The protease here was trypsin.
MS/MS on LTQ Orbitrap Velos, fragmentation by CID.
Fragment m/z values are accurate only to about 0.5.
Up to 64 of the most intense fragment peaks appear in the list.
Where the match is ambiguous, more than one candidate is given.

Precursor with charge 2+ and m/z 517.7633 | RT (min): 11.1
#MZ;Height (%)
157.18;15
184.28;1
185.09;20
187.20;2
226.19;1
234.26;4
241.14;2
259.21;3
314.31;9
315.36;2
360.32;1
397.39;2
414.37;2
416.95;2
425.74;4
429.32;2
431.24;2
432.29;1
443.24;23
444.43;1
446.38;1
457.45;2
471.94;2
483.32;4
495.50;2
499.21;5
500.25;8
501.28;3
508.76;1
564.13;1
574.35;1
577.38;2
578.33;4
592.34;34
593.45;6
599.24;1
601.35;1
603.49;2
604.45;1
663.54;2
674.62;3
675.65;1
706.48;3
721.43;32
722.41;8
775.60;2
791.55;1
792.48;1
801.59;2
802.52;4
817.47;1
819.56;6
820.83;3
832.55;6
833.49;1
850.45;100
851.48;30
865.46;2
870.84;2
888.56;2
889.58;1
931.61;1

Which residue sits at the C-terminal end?
The residue is lysine (K).

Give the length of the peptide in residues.
The peptide has 9 residues.

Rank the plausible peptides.
AIEEPNFSK
Estimated probability: 0.99
Alternative assignments: none found

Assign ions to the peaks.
{"157.18": "a2", "185.09": "b2", "234.26": "y2", "314.31": "b3", "425.74": "y7^2+", "443.24": "b4", "444.43": "b4 13C", "592.34": "y5", "593.45": "y5 13C", "721.43": "y6", "722.41": "y6 13C", "832.55": "y7-H2O", "850.45": "y7", "851.48": "y7 13C", "888.56": "b8", "889.58": "b8 13C"}